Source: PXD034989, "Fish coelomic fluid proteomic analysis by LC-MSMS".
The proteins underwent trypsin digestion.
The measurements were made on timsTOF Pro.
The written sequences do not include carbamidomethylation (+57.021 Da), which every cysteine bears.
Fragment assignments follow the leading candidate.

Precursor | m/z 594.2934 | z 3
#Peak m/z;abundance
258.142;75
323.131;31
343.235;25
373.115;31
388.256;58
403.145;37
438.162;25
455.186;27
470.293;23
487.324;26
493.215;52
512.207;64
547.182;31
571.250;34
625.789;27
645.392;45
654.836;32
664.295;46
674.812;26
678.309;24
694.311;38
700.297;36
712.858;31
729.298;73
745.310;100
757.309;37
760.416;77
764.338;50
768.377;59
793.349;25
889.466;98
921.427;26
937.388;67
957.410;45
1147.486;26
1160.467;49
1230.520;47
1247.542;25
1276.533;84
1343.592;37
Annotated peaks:
258.142	y2-NH3
388.256	y3
403.145	EDSA internal
455.186	b4-H2O
470.293	y4-NH3
487.324	y4
512.207	b5-H2O
645.392	y6
654.836	y12^2
760.416	y7
889.466	y8
1276.533	b12-H2O
Top hit: QTQDGSFKEDSAVIQK 90%
Modifications: none
Elemental formula: C75H121N21O29
Calculated monoisotopic mass: 1779.8639 Da
Error: -3.1 ppm
Bond coverage: 6 of 15
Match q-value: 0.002
From protein: Complement C3-like (LOC113049880, A0A6P6K922)
Location: 1014-1029
Neutral mass: 1779.858 Da
Order not fixed by the main ion series: Q1-D4, G5-K8, S11-A12, I14-K16